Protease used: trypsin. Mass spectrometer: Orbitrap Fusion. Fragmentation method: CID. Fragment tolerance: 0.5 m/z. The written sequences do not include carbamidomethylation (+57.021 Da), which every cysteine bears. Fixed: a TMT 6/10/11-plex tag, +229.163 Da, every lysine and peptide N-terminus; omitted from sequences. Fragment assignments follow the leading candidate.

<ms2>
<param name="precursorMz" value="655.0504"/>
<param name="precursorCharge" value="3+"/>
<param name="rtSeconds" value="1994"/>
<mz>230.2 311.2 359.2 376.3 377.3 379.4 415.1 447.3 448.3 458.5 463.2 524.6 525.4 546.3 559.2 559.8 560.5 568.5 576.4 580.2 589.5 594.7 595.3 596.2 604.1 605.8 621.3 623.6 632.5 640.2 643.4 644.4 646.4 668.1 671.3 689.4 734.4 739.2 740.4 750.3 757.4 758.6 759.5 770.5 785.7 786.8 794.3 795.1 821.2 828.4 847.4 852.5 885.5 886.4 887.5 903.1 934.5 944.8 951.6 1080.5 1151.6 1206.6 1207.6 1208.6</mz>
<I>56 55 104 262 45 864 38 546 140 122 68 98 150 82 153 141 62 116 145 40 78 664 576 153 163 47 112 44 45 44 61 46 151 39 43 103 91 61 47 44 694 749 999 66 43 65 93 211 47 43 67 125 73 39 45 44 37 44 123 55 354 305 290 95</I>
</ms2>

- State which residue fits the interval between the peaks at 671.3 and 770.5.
  The gap equals 99.2 and corresponds to valine (V), which has a residue mass of 99.1.

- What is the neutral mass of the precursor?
  1962.129 Da, the result of (m/z minus 1.00728) times 3.

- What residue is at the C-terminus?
  Lysine [K].

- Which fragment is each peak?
  379.4 -> y5(2+), 758.6 -> b12(2+), 757.4 -> y5, 594.7 -> b9-H2O(2+), 447.3 -> y2, 1206.6 -> b9, 1207.6 -> b9 M+1, 376.3 -> y1, 604.1 -> b9(2+), 559.2 -> b8-H2O(2+), 448.3 -> y2 M+1, 458.5 -> y7(2+), 568.5 -> b8(2+), 359.2 -> y1-NH3, 524.6 -> b7(2+), 794.3 -> b13(2+) or y13-H2O(2+), 546.3 -> y3, 885.5 -> b6, 770.5 -> b5, 377.3 -> y1 M+1, 671.3 -> b4, 828.4 -> y6, 886.4 -> b6 M+1

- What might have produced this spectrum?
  {"QTIVVDYSAPNVAK": "99%"}

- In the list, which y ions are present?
  y1, y2, y3, y5, y6 and y7.

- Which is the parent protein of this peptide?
  Arginine--tRNA ligase (argS, Q8XCH2), residues 113 to 126.